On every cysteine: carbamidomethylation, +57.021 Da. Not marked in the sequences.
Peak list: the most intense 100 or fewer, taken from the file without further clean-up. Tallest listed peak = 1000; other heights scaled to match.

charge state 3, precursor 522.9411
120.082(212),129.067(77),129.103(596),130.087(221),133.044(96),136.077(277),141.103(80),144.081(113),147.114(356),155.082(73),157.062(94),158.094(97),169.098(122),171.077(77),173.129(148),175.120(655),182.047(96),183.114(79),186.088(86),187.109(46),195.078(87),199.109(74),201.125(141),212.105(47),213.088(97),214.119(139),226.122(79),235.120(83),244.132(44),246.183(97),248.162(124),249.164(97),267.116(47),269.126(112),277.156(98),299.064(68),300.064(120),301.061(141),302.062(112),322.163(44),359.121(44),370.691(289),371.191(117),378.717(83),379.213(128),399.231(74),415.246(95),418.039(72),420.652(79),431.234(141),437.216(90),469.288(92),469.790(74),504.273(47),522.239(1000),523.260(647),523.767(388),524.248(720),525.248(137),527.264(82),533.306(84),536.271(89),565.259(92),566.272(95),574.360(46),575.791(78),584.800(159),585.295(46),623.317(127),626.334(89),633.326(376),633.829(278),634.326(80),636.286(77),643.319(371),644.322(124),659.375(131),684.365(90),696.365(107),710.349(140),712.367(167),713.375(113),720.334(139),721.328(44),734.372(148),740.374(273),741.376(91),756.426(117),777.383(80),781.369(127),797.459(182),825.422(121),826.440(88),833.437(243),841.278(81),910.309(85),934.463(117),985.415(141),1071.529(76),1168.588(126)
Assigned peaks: {"175.12": "y1", "633.33": "b6", "136.08": "Y immonium", "833.44": "y7", "584.80": "y10^2", "734.37": "b7", "173.13": "a2", "201.13": "b2", "1168.59": "y10", "934.46": "y8", "696.37": "y6", "158.09": "y1-NH3", "536.27": "y9^2", "533.31": "y5", "527.26": "y9-H2O^2", "634.33": "b6+i", "183.11": "b2-H2O", "575.79": "y10-H2O^2", "636.29": "int. PHTHY", "1071.53": "y9", "399.23": "b4"}
Potential peptides:
1. ISTPPHTHYTASVR, 99%
Molecular formula: C69H107N21O21
Precursor error: +4.1 ppm
Explained intensity: 22%
Bond coverage: 8 of 13

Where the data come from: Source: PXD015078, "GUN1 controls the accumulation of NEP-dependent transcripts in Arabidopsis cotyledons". The biological source of the sample is Arabidopsis thaliana. The sample: strain: Col-0; genotype: wild type; material: seedlings (cotyledons); treatment: none (no lincomycin); time: 6 days after sowing; extract: soluble protein fraction. Cleavage enzyme: trypsin. Tandem mass spectra were obtained on Q Exactive.